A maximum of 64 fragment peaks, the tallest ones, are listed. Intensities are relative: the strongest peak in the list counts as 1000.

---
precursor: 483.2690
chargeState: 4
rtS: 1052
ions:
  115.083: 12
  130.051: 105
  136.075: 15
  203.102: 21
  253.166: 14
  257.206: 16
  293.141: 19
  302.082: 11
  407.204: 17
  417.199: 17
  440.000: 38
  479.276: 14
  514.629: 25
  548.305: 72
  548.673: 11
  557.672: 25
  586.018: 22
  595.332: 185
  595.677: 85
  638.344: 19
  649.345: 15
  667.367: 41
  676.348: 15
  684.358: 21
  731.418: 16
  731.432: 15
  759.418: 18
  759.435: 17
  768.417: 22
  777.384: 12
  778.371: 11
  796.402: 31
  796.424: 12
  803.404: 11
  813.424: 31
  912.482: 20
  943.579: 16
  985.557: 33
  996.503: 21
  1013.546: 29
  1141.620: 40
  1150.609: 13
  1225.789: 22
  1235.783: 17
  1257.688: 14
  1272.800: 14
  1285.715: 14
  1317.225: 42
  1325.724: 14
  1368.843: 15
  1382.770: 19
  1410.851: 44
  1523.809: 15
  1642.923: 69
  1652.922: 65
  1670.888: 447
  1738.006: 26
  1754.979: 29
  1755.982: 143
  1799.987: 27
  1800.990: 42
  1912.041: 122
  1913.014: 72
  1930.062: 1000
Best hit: ERLREEVTKLRMELQ
Probability correct: 98%
Mods: none; Molecular formula: C81H144N26O26S; Calculated mass: 1929.0466 Da; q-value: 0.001; Source protein: Low affinity immunoglobulin epsilon Fc receptor (FCER2, P06734); Residues: 139-153; Protein's organism: Homo sapiens; Observed mass: 1929.047 Da
Fragment ions: parent (1930.062); b13 (1670.888); b14 3+ (595.332); y1-NH3 (130.051); b13-H2O (1652.922); y14 (1800.990); b9 (1141.620); b6 (813.424); b6-NH3 (796.402); b8 (1013.546); b12 3+ (514.629); b8-NH3 (996.503); b7 (912.482); y5 (676.348)

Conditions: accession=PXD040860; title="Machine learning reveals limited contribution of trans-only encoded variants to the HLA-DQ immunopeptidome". The sample material stems from Homo sapiens. Conditions of this sample: run type: fraction series; strain: IHW09031; material: HLA-homozygous B lymphoblastoid cells; medium: RPMI with 15% fetal bovine serum and sodium pyruvate; extract: HLA-DQ-bound peptides (SPVL3 antibody affinity eluate); fraction: RP-HPLC fraction 22. Measurement was carried out with no protease digestion. The instrument was TripleTOF 5600.